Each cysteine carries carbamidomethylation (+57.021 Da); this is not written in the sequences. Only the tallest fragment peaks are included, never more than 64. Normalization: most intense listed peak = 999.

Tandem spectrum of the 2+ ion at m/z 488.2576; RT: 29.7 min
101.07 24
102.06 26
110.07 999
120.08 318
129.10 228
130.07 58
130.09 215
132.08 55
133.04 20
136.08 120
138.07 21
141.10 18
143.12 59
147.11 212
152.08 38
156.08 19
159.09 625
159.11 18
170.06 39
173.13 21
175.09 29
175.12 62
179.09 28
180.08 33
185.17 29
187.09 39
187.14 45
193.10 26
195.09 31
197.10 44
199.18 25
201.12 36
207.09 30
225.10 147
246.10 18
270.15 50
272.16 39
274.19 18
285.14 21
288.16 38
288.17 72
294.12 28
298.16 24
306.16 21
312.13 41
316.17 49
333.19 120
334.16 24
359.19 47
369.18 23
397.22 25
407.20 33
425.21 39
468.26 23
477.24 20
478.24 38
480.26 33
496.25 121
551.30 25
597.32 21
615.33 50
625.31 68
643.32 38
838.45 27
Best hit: HSSLAFWK
Confidence: firm, 99%
Formula: C47H66N12O11; Calculated monoisotopic mass: 974.4974 Da; Precursor error: +3.3 ppm; Share of listed intensity explained: 78%; Protein: Beta-2-glycoprotein 1 (APOH, F6Z041); Observed mass: 974.501 Da; Peptide ends: one end was not made by the enzyme
Peak annotations:
y1: 147.11
y2: 333.19
y3: 480.26
y4: 551.30
y7: 838.45
b2: 225.10
b3: 312.13
b4: 425.21
b5: 496.25
b6: 643.32
y1-18: 129.10
y1-17: 130.09
y2-17: 316.17
b2-18: 207.09
b3-18: 294.12
b4-18: 407.20
b5-18: 478.24
b6-18: 625.31
a2: 197.10
a4: 397.22
a5: 468.26
a6: 615.33
SL-28 internal: 173.13
SL internal: 201.12
SSL-18 internal: 270.15
SLA internal: 272.16
SSL internal: 288.16
FW-28 internal: 306.16
FW internal: 334.16
SSLA internal: 359.19
immonium H: 110.07
immonium F: 120.08
immonium W: 159.09

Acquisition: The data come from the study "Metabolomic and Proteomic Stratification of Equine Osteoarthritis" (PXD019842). This sample is of Equus caballus origin. Sample details: material: synovial fluid; extract: native (no depletion). Digested with trypsin. The experiment used Q Exactive as its mass spectrometer.